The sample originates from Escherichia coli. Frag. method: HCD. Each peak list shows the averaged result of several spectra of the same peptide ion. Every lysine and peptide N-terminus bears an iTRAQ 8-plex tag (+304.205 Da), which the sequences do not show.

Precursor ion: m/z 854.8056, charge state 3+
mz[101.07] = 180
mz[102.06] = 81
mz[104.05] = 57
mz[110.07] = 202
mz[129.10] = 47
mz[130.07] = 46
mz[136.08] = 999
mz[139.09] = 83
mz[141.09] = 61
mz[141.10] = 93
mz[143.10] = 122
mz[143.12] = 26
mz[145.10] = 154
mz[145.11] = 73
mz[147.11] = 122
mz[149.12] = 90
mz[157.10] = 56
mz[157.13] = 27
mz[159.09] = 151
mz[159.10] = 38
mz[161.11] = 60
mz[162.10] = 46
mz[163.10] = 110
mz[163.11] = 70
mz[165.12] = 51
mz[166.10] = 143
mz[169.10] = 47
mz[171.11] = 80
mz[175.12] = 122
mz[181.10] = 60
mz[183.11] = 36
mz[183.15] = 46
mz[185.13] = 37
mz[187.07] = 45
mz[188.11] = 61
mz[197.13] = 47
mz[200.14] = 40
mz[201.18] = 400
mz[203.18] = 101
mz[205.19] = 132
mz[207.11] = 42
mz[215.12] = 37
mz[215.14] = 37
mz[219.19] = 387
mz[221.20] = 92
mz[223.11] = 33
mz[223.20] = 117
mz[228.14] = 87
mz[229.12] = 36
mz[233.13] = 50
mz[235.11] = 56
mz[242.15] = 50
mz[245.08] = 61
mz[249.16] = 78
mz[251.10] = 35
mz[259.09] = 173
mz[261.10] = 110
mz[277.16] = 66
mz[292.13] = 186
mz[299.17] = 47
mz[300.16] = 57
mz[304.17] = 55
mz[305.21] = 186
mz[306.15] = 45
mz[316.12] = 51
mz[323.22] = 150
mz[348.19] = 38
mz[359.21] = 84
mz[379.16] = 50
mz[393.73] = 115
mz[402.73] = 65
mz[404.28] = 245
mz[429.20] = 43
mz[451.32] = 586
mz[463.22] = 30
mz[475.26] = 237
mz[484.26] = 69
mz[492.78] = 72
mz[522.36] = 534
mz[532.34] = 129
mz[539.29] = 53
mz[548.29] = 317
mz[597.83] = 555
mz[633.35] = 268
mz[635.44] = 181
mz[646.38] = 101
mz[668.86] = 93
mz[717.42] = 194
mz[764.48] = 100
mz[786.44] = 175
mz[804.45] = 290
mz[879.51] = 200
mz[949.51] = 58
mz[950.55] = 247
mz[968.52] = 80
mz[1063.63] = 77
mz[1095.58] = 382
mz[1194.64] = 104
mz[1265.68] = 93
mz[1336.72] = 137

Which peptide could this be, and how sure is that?
- VQNASYQVAAYLADEIAK [very strong, 99%]

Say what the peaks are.
101.07 [immonium Q] | 102.06 [immonium E] | 136.08 [immonium Y] | 242.15 [internal-VAA] | 299.17 [internal-QVA] | 300.16 [internal-LAD] | 305.21 [intact tag] | 306.15 [internal-AAY] | 316.12 [internal-ADE] | 348.19 [internal-AYL] | 379.16 [internal-SYQ] | 404.28 [b1] | 429.20 [internal-LADE] | 451.32 [y1] | 463.22 [internal-YLAD] | 522.36 [y2] | 532.34 [b2] | 635.44 [y3] | 646.38 [b3] | 717.42 [b4] | 764.48 [y4] | 786.44 [b5-H2O] | 804.45 [b5] | 879.51 [y5] | 949.51 [b6-H2O] | 950.55 [y6] | 1063.63 [y7] | 1095.58 [b7] | 1194.64 [b8] | 1265.68 [b9] | 1336.72 [b10]

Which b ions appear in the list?
b1, b2, b3, b4, b5, b7, b8, b9 and b10.

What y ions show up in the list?
y1, y2, y3, y4, y5, y6 and y7.

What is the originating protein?
Glutamate decarboxylase alpha (gadA, P69908), residues 342 to 359 (not unique: other genes encoding it, 1).